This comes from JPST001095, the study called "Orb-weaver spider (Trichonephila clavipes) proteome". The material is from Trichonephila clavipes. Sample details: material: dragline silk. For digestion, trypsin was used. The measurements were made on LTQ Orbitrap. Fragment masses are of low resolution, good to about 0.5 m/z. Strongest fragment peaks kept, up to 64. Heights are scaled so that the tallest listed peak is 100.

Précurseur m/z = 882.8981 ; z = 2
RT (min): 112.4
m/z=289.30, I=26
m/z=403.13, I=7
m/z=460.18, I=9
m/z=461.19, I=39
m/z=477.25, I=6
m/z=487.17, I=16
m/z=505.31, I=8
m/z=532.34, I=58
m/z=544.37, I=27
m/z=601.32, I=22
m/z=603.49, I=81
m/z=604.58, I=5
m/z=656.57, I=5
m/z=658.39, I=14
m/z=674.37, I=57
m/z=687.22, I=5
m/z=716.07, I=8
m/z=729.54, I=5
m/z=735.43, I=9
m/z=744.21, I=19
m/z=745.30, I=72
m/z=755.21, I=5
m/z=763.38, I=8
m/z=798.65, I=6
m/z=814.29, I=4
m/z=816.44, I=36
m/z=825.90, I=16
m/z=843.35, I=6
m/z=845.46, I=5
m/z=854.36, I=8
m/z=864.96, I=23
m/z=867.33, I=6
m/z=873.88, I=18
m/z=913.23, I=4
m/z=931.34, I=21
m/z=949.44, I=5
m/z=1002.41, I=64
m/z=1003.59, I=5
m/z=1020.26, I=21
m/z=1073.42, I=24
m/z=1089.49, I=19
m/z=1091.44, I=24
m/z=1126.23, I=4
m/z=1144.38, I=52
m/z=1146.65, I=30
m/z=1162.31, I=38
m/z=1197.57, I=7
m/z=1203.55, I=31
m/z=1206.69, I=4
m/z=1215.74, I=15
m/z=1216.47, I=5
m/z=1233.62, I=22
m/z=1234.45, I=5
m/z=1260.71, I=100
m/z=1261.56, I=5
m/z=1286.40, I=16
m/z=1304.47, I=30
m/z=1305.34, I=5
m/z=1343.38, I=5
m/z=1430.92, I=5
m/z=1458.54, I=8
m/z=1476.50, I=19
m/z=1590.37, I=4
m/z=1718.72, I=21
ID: GGYGGLGGGSDAAAAAAGDGGR [confident]
Modified residues: none
Molecular formula: C70H109N25O29
Explained intensity: 90%
Bonds covered: 17 of 21
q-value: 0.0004
From protein: Major ampullate spidroin 3B variant 1 (MaSp3B1, A0A8X6WL15)
Precursor neutral mass: 1763.782 Da
Stretches of unproven order: D11-A12, G18-D19, G20-R22
Ion assignments:
1260.71	y16
603.49	y7
745.30	y9
1002.41	y12
532.34	y6
674.37	y8
1144.38	b15-18
461.19	y5
1162.31	b15
816.44	y10
1203.55	y15
1304.47	b17
1146.65	y14
544.37	b7-18
289.30	y3
1091.44	b14
1073.42	b14-18
1233.62	b16
601.32	b8-18
931.34	b12-18
1020.26	b13
1476.50	b19
744.21	y19^2+
1089.49	y13
873.88	prec-18^2+
1286.40	b17-18
487.17	b6-18
825.90	y20^2+
1215.74	b16-18
658.39	b9-18
735.43	a10 or y19-18^2+
716.07	y18^2+
854.36	y21^2+
763.38	b10
1458.54	b19-18
505.31	b6
477.25	a6
949.44	b12
845.46	y21-18^2+
1261.56	y16 iso1
1305.34	b17 iso1
687.22	y17^2+
1003.59	y12 iso1
1234.45	b16 iso1
1430.92	y18
604.58	y7 iso1